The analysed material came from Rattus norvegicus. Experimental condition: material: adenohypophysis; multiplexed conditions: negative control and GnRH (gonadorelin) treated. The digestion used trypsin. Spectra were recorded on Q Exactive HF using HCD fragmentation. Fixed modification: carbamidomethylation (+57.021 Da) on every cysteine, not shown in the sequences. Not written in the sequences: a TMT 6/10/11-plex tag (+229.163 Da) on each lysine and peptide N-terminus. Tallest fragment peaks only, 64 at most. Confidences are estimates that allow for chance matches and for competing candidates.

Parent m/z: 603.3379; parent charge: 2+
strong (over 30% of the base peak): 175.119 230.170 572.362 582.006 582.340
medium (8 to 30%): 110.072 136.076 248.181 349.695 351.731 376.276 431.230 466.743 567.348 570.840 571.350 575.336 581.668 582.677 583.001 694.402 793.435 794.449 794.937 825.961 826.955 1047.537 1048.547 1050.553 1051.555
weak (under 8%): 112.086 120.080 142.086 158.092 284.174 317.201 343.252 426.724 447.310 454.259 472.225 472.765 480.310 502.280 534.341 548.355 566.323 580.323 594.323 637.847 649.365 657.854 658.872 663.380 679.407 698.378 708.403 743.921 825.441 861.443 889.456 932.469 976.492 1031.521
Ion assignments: 175.119 y(1) | 889.456 y(7) | 317.201 b(1) | 454.259 b(2) | 567.348 b(3) | 698.378 b(4) | 349.695 b(4)^2 | 861.443 b(5) | 431.230 b(5)^2 | 932.469 b(6) | 466.743 b(6)^2 | 158.092 y(1)-NH3 | 594.323 precursor-H2O^2 | 110.072 imm H | 112.086 imm R-NH3 | 136.076 imm Y | 230.170 intact tag
What it could be: {"SHLMYAVR": "85%", "SHLM[+15.9949]FAVR": "15%"}
Another sequence also explains some of the peaks.
Modifications: only the fixed ones; Monoisotopic mass: 1204.6590 Da; Explained intensity: 26%; Bonds covered: 7 of 7; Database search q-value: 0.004; Observed mass: 1204.661 Da